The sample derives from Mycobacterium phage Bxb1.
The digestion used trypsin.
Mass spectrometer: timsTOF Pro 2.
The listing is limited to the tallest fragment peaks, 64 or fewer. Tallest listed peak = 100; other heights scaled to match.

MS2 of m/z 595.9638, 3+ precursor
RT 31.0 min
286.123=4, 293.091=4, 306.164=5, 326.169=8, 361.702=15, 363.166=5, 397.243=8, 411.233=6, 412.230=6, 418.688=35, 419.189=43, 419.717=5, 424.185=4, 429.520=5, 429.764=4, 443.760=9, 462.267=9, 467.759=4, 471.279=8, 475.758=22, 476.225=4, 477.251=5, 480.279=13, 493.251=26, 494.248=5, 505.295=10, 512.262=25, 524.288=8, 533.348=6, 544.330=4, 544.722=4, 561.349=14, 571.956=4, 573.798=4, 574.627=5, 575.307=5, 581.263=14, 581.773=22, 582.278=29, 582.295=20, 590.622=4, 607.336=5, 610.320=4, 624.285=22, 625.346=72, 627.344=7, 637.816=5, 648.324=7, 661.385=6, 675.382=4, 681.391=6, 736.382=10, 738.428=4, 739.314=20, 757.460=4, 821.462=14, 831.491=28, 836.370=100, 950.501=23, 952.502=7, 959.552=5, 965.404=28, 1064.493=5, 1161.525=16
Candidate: M[Oxidation]KVHIPVEPDMGNFR (secure)
Precursor error: -0.3 ppm
Explained intensity: 59%
Protein match: Tapemeasure protein (22, Q9B099)
Protein positions: 35-49
Species: Mycobacterium phage
Order taken from the database: M1-H4, G12-R15
Annotation:
| m/z | ion |
|---|---|
| 493.251 | y4 |
| 624.285 | y5 |
| 739.314 | y6 |
| 836.370 | y7 |
| 418.688 | y7²⁺ |
| 965.404 | y8 |
| 1064.493 | y9 |
| 1161.525 | y10 |
| 581.263 | y10²⁺ |
| 637.816 | y11²⁺ |
| 512.262 | b4 |
| 625.346 | b5 |
| 361.702 | b6²⁺ |
| 821.462 | b7 |
| 411.233 | b7²⁺ |
| 950.501 | b8 |
| 475.758 | b8²⁺ |
| 524.288 | b9²⁺ |
| 476.225 | y4-NH3 |
| 494.248 | b4-H2O |
| 561.349 | b5-CH4SO |
| 607.336 | b5-H2O |
| 574.627 | parent-CH4SO³⁺ |
| 326.169 | int(PVE) |